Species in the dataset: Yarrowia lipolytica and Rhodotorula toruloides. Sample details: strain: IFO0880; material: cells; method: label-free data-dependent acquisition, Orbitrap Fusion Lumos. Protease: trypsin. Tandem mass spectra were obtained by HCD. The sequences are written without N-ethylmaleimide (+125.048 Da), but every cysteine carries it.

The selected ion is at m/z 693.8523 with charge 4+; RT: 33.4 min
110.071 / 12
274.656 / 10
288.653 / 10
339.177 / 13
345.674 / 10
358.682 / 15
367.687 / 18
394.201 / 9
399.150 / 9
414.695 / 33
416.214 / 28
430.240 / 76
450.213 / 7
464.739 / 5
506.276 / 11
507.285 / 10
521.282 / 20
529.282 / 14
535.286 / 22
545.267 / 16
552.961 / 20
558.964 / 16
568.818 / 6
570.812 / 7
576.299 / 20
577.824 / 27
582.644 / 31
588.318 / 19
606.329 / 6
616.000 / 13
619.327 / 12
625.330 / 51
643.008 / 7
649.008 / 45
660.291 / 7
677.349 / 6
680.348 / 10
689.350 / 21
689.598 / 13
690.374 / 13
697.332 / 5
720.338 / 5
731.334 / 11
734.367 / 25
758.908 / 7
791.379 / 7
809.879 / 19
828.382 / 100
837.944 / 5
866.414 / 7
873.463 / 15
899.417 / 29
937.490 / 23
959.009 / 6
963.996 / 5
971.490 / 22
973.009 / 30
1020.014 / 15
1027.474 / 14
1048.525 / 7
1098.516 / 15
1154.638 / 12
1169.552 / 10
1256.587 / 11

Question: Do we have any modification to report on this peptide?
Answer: Modifications to report: none.

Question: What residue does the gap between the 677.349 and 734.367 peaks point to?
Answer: A gap of 57.018 fits glycine (G), residue mass 57.021.

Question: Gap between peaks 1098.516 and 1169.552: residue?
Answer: A difference of 71.036 is observed; it matches alanine (A), residue mass 71.037.

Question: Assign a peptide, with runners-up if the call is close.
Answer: RPAGGHTGPPLLPQHSAAQAPADDPASR
Probability: 99%

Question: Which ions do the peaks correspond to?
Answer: 110.071 -> H immonium; 288.653 -> b6++; 339.177 -> b7++; 358.682 -> b8-H2O++; 367.687 -> b8++; 399.150 -> PADD internal; 414.695 -> y8++; 416.214 -> b9++; 430.240 -> y4; 450.213 -> y9++; 464.739 -> b10++; 506.276 -> b15+++; 521.282 -> b11++; 535.286 -> b16+++; 545.267 -> y5; 558.964 -> b17+++; 568.818 -> b12-H2O++; 576.299 -> b6; 577.824 -> b12++; 582.644 -> b18+++; 625.330 -> b19+++; 649.008 -> b20+++; 660.291 -> y6; 677.349 -> b7; 680.348 -> y20+++; 689.350 -> parent-H2O++++; 689.598 -> parent-NH3++++; 690.374 -> b14++; 697.332 -> y14++; 731.334 -> y7; 734.367 -> b8; 758.908 -> b15++; 809.879 -> y16++; 828.382 -> y8; 837.944 -> b17++; 873.463 -> b18++; 899.417 -> y9; 937.490 -> b19++; 963.996 -> b20-H2O++; 971.490 -> y19++; 973.009 -> b20++; 1020.014 -> y20++; 1027.474 -> y10; 1048.525 -> y21++; 1098.516 -> y11; 1154.638 -> b12; 1169.552 -> y12; 1256.587 -> y13

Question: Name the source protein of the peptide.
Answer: BY PROTMAP: gi|342319048|gb|EGU11000.1| putative DNA-binding protein cre-1 [Rhodotorula glutinis ATCC 204091] (FGENESH: predicted gene_14.38, A0A0K3CPK2, Rhodotorula toruloides), residues 407 to 434.

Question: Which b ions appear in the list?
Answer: b6, b7, b8, b9, b10, b11, b12, b14, b15, b16, b17, b18, b19 and b20.

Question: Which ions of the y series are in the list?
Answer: y4, y5, y6, y7, y8, y9, y10, y11, y12, y13, y14, y16, y19, y20 and y21.